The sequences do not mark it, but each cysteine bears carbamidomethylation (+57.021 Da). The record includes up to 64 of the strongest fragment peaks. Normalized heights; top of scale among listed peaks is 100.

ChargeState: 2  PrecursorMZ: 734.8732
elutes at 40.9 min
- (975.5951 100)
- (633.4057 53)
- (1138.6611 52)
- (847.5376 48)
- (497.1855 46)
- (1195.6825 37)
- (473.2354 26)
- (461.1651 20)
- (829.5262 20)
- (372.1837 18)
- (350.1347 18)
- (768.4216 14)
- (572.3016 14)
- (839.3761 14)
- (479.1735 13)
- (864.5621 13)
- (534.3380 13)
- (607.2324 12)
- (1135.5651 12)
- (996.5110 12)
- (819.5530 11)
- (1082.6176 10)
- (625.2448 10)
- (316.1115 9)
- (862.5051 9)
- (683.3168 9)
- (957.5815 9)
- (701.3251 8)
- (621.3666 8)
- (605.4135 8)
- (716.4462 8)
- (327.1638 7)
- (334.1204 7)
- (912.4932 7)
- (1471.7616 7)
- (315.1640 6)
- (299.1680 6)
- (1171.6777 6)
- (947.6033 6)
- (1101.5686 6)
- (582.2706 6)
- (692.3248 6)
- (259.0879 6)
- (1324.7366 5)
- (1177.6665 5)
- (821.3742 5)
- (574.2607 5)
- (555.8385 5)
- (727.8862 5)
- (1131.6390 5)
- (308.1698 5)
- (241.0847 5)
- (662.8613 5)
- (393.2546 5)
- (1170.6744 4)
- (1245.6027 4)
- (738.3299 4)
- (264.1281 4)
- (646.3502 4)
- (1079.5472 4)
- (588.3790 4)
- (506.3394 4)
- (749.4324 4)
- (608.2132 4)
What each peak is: y3 = 315.1640; y4 = 372.1837; y5 = 473.2354; y6 = 572.3016; y8 = 768.4216; b7 = 701.3251; b10 = 996.5110; b6-H2O = 582.2706; b7-H2O = 683.3168; b11-H2O = 1079.5472
Best match: WGGLADTPVVTGPAQ (high, 90%)
PTMs: none
Precursor error: -2.7 ppm
Share of listed intensity explained: 14%
Bond coverage: 5 of 14
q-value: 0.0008
Source protein: 3-mercaptopyruvate sulfurtransferase (CCNA_01492, A0A0H3C879)
Termini: one end was not made by the enzyme

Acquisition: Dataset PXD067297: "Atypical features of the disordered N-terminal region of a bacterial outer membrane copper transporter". The sample derives from Caulobacter vibrioides NA1000. Recorded for this sample: strain: NA1000; medium: PYE. Protein digestion was performed with trypsin. Mass spectrometer used: timsTOF Pro.